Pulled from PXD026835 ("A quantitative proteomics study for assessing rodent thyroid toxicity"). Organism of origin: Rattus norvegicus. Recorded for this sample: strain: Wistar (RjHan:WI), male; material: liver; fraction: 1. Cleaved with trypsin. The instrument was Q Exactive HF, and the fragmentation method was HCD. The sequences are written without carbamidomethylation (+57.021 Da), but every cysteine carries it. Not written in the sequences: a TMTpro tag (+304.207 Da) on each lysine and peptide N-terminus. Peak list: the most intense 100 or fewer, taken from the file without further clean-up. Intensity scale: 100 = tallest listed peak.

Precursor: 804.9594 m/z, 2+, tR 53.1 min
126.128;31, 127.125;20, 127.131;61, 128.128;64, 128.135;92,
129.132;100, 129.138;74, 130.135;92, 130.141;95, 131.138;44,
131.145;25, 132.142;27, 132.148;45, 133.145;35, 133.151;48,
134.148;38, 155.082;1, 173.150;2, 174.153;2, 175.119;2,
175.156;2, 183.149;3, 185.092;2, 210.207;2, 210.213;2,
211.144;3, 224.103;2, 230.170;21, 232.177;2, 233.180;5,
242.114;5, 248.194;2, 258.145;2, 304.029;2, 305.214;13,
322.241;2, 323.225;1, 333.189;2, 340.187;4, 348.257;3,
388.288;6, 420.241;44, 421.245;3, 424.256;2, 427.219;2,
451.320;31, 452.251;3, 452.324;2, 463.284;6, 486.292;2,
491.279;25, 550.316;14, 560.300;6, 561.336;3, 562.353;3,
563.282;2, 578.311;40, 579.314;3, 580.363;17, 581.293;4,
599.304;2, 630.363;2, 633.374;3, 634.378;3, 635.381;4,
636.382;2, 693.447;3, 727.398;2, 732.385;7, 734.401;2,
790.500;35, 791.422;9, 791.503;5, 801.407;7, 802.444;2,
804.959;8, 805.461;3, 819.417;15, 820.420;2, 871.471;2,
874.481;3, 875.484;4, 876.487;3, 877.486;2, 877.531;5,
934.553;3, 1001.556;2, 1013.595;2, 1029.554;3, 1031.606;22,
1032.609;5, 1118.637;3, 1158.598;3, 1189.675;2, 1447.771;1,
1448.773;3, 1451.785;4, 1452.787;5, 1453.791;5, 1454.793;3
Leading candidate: DASPGSPLEK (prob. 99%)
Mods: only the fixed ones
Formula: C58[13C]14H119N13[15N]4O23
Mass error: +1.7 ppm
Explained intensity: 91%
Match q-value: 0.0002
Neutral mass: 1607.904 Da
Order not shown by the fragments: none
Peak annotations: tag reporter at 129.132, tag reporter at 130.141, tag reporter at 128.135, tag reporter at 130.135, tag reporter at 129.138, tag reporter at 128.128, tag reporter at 127.131, tag reporter at 133.151, tag reporter at 132.148, tag reporter at 131.138, b1 at 420.241, b3 at 578.311, tag reporter at 134.148, tag reporter at 133.145, y4 at 790.500, tag reporter at 126.128, y1 at 451.320, tag reporter at 132.142, tag reporter at 131.145, b2 at 491.279, y7 at 1031.606, tag reporter at 127.125, y2 at 580.363, b6 at 819.417, a3 at 550.316, tag ion at 305.214, a6 at 791.422, prec++ at 804.959, b5 at 732.385, b6-H2O at 801.407, b3-H2O at 560.300, a2 at 463.284, y5 at 877.531, SPG internal at 242.114, y4 13C at 791.503, y7 13C at 1032.609, PLE internal at 340.187, PGSPLE internal at 581.293, y8 at 1118.637, b3 13C at 579.314, y2-H2O at 562.353, y3 at 693.447, b8 at 1029.554, y6 at 934.553, PL internal at 211.144, PL-CO internal at 183.149, b9 at 1158.598, prec++ 13C at 805.461, PGSPL internal at 452.251, b1 13C at 421.245, y9 at 1189.675, y7-H2O at 1013.595, b6 13C at 820.420, a8 at 1001.556, SPG-H2O internal at 224.103, y1 13C at 452.324, SP internal at 185.092, SPLE internal at 427.219, PG internal at 155.082